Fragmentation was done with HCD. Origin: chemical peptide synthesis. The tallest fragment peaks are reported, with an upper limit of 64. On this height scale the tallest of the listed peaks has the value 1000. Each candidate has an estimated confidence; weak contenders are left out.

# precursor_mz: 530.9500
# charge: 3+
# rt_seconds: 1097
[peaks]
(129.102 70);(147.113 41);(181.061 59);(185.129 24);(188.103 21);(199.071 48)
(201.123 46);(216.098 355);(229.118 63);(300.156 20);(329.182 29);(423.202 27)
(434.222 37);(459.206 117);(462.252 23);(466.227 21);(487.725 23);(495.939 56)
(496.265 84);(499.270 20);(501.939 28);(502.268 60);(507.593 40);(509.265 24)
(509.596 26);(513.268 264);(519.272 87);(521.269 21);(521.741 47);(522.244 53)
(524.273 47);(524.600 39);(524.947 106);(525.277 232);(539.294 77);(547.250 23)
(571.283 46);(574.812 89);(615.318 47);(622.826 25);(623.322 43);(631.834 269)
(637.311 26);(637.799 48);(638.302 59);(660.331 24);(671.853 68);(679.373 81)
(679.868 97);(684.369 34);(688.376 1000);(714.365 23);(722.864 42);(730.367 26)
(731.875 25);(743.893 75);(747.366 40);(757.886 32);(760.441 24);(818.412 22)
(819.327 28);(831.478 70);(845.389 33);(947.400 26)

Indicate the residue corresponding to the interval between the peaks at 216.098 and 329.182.
Spacing 113.084 -> leucine or isoleucine (L/I), residue mass 113.084.

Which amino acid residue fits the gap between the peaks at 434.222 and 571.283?
Measured gap 137.061 versus residue mass 137.059: a match to histidine (H).

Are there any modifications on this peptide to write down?
Nope.

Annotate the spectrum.
147.11 = y1, 434.22 = y4, 571.28 = y5, 684.37 = y6, 539.29 = y9^2+, 574.81 = y10^2+, 631.83 = y11^2+, 688.38 = y12^2+, 501.94 = y13^3+, 216.10 = b2, 329.18 = b3, 722.86 = b13^2+, 129.10 = y1-18, 462.25 = y8-17^2+, 622.83 = y11-18^2+, 623.32 = y11-17^2+, 679.37 = y12-18^2+, 679.87 = y12-17^2+, 743.89 = y13-17^2+, 199.07 = b2-17, 502.27 = b9-17^2+, 188.10 = a2, 524.95 = precursor-18^3+, 525.28 = precursor-17^3+

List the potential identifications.
1. SQLNAHQKIHTGEK	firm